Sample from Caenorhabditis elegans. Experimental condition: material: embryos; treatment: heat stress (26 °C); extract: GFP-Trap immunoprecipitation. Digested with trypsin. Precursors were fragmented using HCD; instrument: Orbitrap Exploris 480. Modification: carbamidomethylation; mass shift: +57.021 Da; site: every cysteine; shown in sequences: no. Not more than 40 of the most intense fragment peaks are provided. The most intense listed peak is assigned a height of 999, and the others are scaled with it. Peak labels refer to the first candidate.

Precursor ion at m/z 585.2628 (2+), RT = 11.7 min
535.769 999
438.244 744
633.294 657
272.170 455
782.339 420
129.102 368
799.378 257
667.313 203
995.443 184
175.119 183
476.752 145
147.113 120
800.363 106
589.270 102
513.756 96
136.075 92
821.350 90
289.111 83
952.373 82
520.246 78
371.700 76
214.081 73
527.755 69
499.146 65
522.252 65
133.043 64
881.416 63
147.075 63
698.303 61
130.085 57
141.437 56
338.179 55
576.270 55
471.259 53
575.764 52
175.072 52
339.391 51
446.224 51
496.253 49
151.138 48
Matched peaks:
  175.12 y1
  496.25 y4
  667.31 y6
  782.34 y7
  881.42 y8
  995.44 y10
  175.07 b2
  289.11 b4
  214.08 b3-H2O
  147.08 a2
  136.08 immonium Y
Plausible peptides: {"SSGGVDGNGYTR": 0.99}
PTMs: none
Elemental formula: C46H72N16O20
Calculated mass: 1168.5109 Da
Mass error: +0.1 ppm
Intensity explained: 22%
Observed mass: 1168.511 Da